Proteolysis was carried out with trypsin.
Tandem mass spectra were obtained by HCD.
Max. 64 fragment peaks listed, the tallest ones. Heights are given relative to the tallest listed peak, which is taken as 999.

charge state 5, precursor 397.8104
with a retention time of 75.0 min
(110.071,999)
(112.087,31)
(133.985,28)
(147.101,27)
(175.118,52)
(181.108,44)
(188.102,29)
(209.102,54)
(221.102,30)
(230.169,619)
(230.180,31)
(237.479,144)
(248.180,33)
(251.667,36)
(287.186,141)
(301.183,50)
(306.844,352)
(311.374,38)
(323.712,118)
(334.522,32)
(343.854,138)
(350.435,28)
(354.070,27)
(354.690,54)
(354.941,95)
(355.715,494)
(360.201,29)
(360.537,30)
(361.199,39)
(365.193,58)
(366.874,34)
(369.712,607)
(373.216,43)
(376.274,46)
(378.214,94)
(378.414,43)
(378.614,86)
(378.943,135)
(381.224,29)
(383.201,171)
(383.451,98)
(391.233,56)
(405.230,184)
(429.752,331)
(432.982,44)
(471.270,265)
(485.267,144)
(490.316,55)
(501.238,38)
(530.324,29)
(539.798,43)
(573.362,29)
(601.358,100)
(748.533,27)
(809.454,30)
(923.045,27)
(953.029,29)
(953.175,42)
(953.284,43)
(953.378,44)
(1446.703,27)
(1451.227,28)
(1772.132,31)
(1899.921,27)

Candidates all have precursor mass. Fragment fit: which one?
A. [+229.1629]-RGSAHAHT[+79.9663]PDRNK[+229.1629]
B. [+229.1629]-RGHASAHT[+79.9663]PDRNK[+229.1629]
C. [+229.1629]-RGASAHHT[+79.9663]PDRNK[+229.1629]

Option A.

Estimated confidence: 0.99
Matched peaks: 110.071 [Imm-H]; 230.169 [intact tag]; 369.712 [b5^2]; 429.752 [y5^2]; 471.270 [y6-H3PO4^2]; 405.230 [b6^2]; 323.712 [y3^2]; 601.358 [b4]; 378.214 [precursor-H3PO4^5]; 378.614 [precursor-H3PO4^5+2i]; 490.316 [y2]; 209.102 [int. AH]; 301.183 [b4^2]; 376.274 [y1]; 181.108 [int. AH-CO]; 539.798 [y7-H3PO4^2]; 378.414 [precursor-H3PO4^5+i]; 361.199 [b5-NH3^2]; 112.087 [Imm-R-NH3]; 809.454 [b6]; 573.362 [a4]; 381.224 [y4^2]; 530.324 [b3]